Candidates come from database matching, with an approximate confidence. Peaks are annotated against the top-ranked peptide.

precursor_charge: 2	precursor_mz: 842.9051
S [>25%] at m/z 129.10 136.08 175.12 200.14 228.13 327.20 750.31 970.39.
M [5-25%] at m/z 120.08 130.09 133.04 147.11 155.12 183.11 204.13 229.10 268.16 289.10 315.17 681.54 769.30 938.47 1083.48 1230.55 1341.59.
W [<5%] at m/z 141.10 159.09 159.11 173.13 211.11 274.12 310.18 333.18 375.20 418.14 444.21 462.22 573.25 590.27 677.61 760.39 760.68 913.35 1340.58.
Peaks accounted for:
  120.08 F immonium
  129.10 y1-H2O
  130.09 y1-NH3
  133.04 C(cam) immonium
  136.08 Y immonium
  147.11 y1
  200.14 a2
  204.13 y2
  211.11 b2-NH3
  228.13 b2
  289.10 int(C[+57.0215]Q)
  310.18 b3-NH3
  315.17 y3-H2O
  327.20 b3
  333.18 y3
  375.20 int(VQF)
  418.14 int(C[+57.0215]QE)
  444.21 y4-H2O
  462.22 y4
  573.25 y5-NH3
  590.27 y5
  750.31 y6
  970.39 y8
  1083.48 y9
  1230.55 y10
  1340.58 y11-H2O
  1341.59 y11-NH3
Interpretation: NLVQFLGYC[+57.0215]QEEGK (confident, 99%)
Formula: C74H113N19O24S; Theoretical neutral mass: 1683.7927 Da; Error: +1.8 ppm; Intensity explained: 80%; Backbone bonds with an ion: 11 of 13; Order taken from the database: N1-L2, G7-Y8

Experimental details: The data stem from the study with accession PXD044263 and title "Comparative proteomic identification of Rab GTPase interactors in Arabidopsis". The sample under study is from Arabidopsis thaliana. Conditions of this sample: strain: Col-0; material: roots; treatment: naphthyl acetic acid; dose: 5 µM; time: 3 days after treatment (17 days growth); medium: 0.3x Murashige and Skoog, 1% sucrose, liquid; extract: anti-GFP co-immunoprecipitation of crosslinked microsomes. The peptides result from digestion with trypsin. The experiment used Q Exactive as its mass spectrometer.